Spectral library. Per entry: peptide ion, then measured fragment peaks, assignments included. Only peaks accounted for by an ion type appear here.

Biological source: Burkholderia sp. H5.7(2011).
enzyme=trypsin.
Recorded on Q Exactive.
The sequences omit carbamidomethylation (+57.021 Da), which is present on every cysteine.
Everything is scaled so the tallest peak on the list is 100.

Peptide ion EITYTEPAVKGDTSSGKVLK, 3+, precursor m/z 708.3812
215.139 : 100 a_2
693.903 : 84 y_14 2+
808.949 : 50 y_16 2+
941.006 : 48 y_18 2+
991.545 : 32 y_10
237.124 : 30 internal TY-CO
890.480 : 29 y_17 2+
326.171 : 26 b_3-H2O
243.135 : 22 b_2
1119.635 : 21 y_11
169.097 : 19 internal PA
1386.805 : 16 y_14
265.118 : 16 internal TY
749.419 : 16 y_15-H2O 2+
268.166 : 13 internal PAV
758.429 : 13 y_15 2+
348.156 : 12 internal TYT-H2O
819.491 : 10 y_8
225.123 : 10 b_2-H2O
560.325 : 9 y_11 2+
260.197 : 9 y_2
147.113 : 8 y_1
231.098 : 8 internal TE
1218.697 : 7 y_12
344.184 : 7 b_3
359.265 : 6 y_3
366.167 : 6 internal TYT
396.261 : 6 internal PAVK
684.893 : 6 y_14-H2O 2+
489.233 : 5 b_4-H2O
800.435 : 5 y_16-NH3 2+
973.522 : 5 y_10-H2O
609.856 : 5 y_12 2+
931.991 : 5 y_18-H2O 2+
Confidence: 99%

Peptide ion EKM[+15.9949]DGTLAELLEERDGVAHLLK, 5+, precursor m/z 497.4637
690.387 : 100 y_12 2+
633.845 : 100 y_11 2+
746.929 : 83 y_13 2+
201.087 : 52 internal AE
173.092 : 47 internal AE-CO
569.323 : 32 y_10 2+
660.267 : 32 b_6-H2O
215.139 : 26 internal TL
811.452 : 25 y_14 2+
460.595 : 21 y_12 3+
624.839 : 20 y_11-H2O 2+
260.197 : 20 y_2
314.172 : 15 internal LAE
197.129 : 15 internal TL-H2O
581.377 : 14 y_5
185.129 : 14 internal LA
243.133 : 13 internal EL
678.281 : 13 b_6
373.280 : 11 y_3
846.965 : 11 y_15 2+
187.145 : 11 y_3 2+
802.441 : 10 y_14-H2O 2+
330.638 : 9 b_6-H2O 2+
510.340 : 9 y_4
240.134 : 8 b_2-H2O
625.329 : 8 y_11-NH3 2+
559.218 : 7 b_5-H2O
681.868 : 7 y_12-NH3 2+
251.150 : 7 internal HL
502.194 : 4 b_4-H2O
737.467 : 4 y_7
Confidence: 99%

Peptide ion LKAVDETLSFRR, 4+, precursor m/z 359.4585
390.230 : 100 y_6 2+
339.706 : 75 y_5 2+
445.746 : 74 y_7-H2O 2+
454.752 : 57 y_7 2+
175.119 : 50 y_1
283.164 : 46 y_4 2+
548.295 : 42 y_4-NH3
597.318 : 38 y_10 2+
512.265 : 37 y_8 2+
143.118 : 29 internal AV-CO
187.144 : 27 internal TL-CO
102.056 : 22 Imm-E
561.799 : 18 y_9 2+
588.311 : 18 y_10-H2O 2+
120.081 : 18 Imm-F
503.262 : 15 y_8-H2O 2+
414.234 : 15 internal KAVD
565.322 : 13 y_4
242.187 : 13 b_2
461.262 : 12 y_3-NH3
112.087 : 11 Imm-R-NH3
245.077 : 9 internal DE
527.320 : 9 b_5
171.113 : 8 internal AV
313.224 : 8 b_3
217.082 : 8 internal DE-CO
200.139 : 8 internal KA
299.209 : 6 internal KAV
381.225 : 6 y_6-H2O 2+
215.140 : 6 internal TL
286.139 : 6 internal AVD
264.164 : 5 b_5 2+
412.291 : 5 b_4
441.245 : 5 y_11 3+
Confidence: 99%

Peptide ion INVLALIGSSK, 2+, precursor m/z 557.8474
86.097 : 100 Imm-L/I
228.135 : 93 b_2
675.404 : 60 y_7
788.489 : 59 y_8
887.557 : 36 y_9
327.203 : 29 b_3
378.199 : 27 y_4
604.366 : 25 y_6
491.283 : 21 y_5
1001.599 : 15 y_10
211.108 : 15 b_2-NH3
186.124 : 11 internal NV-CO
200.139 : 8 a_2
129.103 : 8 y_1-H2O
298.214 : 7 internal LAL
321.178 : 7 y_3
185.165 : 6 internal VL-CO
214.119 : 6 internal NV
234.145 : 5 y_2
398.240 : 5 internal NVLA
147.114 : 5 y_1
511.326 : 5 b_5
310.177 : 5 b_3-NH3
84.082 : 5 Imm-K-NH3
213.161 : 4 internal VL
185.130 : 4 internal LA
284.198 : 4 internal VLA
397.281 : 4 internal VLAL
494.296 : 4 b_5-NH3
299.210 : 2 a_3
770.475 : 2 y_8-H2O
87.056 : 1 Imm-N
157.134 : 1 internal LA-CO
Confidence: 99%